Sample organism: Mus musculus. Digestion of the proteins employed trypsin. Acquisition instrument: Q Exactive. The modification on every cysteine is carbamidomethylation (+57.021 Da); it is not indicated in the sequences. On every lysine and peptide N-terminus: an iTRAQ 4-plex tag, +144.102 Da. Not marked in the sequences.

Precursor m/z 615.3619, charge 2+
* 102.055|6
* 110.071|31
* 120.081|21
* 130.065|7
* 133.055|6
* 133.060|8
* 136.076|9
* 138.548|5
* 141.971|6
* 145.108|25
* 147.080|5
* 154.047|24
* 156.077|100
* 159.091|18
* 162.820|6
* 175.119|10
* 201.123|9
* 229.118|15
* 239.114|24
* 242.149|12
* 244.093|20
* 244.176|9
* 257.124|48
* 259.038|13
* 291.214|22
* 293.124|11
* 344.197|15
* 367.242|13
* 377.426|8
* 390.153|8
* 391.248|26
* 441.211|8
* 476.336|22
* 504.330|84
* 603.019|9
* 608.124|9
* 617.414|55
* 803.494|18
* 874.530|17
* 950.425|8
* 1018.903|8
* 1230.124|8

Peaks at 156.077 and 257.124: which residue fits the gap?
Observed 101.047, residue mass 101.048, matched to threonine (T).

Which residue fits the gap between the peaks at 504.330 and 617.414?
The difference is 113.084, which corresponds to leucine or isoleucine (L/I), residue mass 113.084.

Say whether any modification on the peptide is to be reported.
Nope.

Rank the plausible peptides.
{"VFLIWAVTH": "99%"}

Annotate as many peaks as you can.
ion	m/z
immonium H	110.071
immonium F	120.081
whole tag	145.108
y1+	156.077
immonium W	159.091
int(VT)	201.123
y2-H2O+	239.114
b1+	244.176
y2+	257.124
b2+	391.248
a3+	476.336
b3+	504.330
b4+	617.414
b5+	803.494
b6+	874.530